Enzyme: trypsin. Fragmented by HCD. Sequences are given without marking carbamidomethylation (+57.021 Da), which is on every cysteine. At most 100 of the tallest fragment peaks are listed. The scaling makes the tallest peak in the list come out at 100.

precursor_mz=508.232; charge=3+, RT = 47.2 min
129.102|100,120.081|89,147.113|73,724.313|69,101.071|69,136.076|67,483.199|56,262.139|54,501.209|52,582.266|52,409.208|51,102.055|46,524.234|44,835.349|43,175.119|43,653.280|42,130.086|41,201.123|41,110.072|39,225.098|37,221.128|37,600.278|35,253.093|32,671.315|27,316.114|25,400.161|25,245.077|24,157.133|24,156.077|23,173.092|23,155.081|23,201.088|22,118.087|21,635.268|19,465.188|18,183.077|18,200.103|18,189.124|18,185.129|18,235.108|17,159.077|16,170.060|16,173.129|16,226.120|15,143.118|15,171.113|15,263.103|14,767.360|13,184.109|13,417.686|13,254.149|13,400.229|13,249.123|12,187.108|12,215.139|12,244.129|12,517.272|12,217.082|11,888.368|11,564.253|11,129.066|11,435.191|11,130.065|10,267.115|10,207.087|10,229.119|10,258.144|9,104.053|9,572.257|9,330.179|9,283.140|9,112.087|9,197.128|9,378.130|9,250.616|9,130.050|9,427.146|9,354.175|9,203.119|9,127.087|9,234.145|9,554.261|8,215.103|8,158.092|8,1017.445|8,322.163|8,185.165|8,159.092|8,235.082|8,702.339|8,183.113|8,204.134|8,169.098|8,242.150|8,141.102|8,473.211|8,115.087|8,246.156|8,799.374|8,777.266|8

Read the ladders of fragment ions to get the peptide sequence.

For precursor m/z 508.232 and charge 3+: neutral mass 1521.674 Da.

Series: y; read from: C-terminus; start: water plus a proton (19.018):
y1 147.113: +128.095 = K
y2 262.139: +115.026 = D
y3 409.208: +147.069 = F
y4 524.234: +115.026 = D
y5 653.280: +129.046 = E
y6 724.313: +71.033 = A
Intact peptide (MH+) less the final y ion: 798.37 = residues not identified by this step

b ions: N-terminus first, starting mass one proton (1.007):
b2 253.093: +252.086 = a gap consistent with D + H
b3 400.161: +147.068 = F
b4 501.209: +101.048 = T
b5 600.278: +99.069 = V
b6 671.315: +71.037 = A
b7 799.374: +128.059 = Q

Combined: (252.086 Da)FTVAQAEDFDK. These steps give only the mass of each gap.

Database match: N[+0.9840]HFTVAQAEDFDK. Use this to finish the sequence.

252.086 Da is N[+0.9840]H, whose residues add up to 252.086.
Whole peptide: calculated 1521.674 Da, measured 1521.674.

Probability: 0.99
Fragment assignments: 147.113 -> y1+ | 262.139 -> y2+ | 409.208 -> y3+ | 524.234 -> y4+ | 653.280 -> y5+ | 724.313 -> y6+ | 253.093 -> b2+ | 400.161 -> b3+ | 501.209 -> b4+ | 600.278 -> b5+ | 671.315 -> b6+ | 799.374 -> b7+ | 129.102 -> y1-H2O+ | 130.086 -> y1-NH3+ | 244.129 -> y2-H2O+ | 635.268 -> y5-H2O+ | 835.349 -> y7-NH3+ | 417.686 -> y7-H2O++ | 235.082 -> b2-H2O+ | 483.199 -> b4-H2O+ | 582.266 -> b5-H2O+ | 225.098 -> a2+ | 143.118 -> VA-CO internal | 171.113 -> VA internal | 173.092 -> AE-CO internal | 173.129 -> TV-CO internal | 183.077 -> AE-H2O internal | 183.113 -> TV-H2O internal | 200.103 -> AQ internal | 201.088 -> AE internal | 201.123 -> TV internal | 217.082 -> ED-CO internal | 221.128 -> FT-CO internal | 235.108 -> DF-CO internal | 245.077 -> ED internal | 249.123 -> FT internal | 263.103 -> DF internal | 316.114 -> AED internal | 378.130 -> DFD internal | 101.071 -> immonium Q | 102.055 -> immonium E | 110.072 -> immonium H | 120.081 -> immonium F